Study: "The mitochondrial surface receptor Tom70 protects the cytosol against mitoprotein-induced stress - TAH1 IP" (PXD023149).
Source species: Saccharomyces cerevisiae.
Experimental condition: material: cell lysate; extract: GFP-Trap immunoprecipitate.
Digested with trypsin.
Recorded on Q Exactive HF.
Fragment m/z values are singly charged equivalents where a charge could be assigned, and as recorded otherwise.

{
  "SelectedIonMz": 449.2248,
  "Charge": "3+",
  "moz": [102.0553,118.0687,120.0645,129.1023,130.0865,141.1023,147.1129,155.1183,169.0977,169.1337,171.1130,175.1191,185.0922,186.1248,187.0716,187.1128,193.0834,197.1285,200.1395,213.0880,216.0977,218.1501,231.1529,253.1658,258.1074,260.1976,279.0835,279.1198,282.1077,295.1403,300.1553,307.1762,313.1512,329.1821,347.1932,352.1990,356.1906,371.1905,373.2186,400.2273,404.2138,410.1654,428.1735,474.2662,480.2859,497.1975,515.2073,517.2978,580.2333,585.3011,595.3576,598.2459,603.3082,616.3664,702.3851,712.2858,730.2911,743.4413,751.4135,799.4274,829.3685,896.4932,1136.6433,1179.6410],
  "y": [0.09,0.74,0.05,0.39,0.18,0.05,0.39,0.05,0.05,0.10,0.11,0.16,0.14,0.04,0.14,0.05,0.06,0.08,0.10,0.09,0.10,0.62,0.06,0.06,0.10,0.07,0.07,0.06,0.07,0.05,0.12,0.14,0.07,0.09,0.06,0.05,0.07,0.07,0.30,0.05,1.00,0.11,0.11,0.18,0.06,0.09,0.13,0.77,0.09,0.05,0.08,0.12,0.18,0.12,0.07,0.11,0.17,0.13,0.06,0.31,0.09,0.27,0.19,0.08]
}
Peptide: DPSQSTNVLGEAK, 99%
Mods: none | Bond coverage: 9 of 12 | Source protein: Immunoglobulin G-binding protein A (spa, P38507) | Precursor neutral mass: 1344.653 Da | Stretches of unproven order: D1-P2, S3-Q4, T6-N7
Ions assigned:
E immonium 102.0553
y(1)-H2O 129.1023
y(1)-NH3 130.0865
y(1) 147.1129
int LG 171.1130
a(2) 185.0922
int GE 187.0716
y(2)-H2O 200.1395
b(2) 213.0880
int SQ 216.0977
y(2) 218.1501
int GEA 258.1074
b(3)-H2O 282.1077
int PSQ-H2O 295.1403
int LGE 300.1553
int PSQ 313.1512
y(3)-H2O 329.1821
y(3) 347.1932
int LGEA 371.1905
y(4) 404.2138
b(4)-H2O 410.1654
b(4) 428.1735
b(5)-H2O 497.1975
b(5) 515.2073
y(5) 517.2978
b(6)-H2O 598.2459
y(6) 616.3664
b(7)-H2O 712.2858
b(8) 829.3685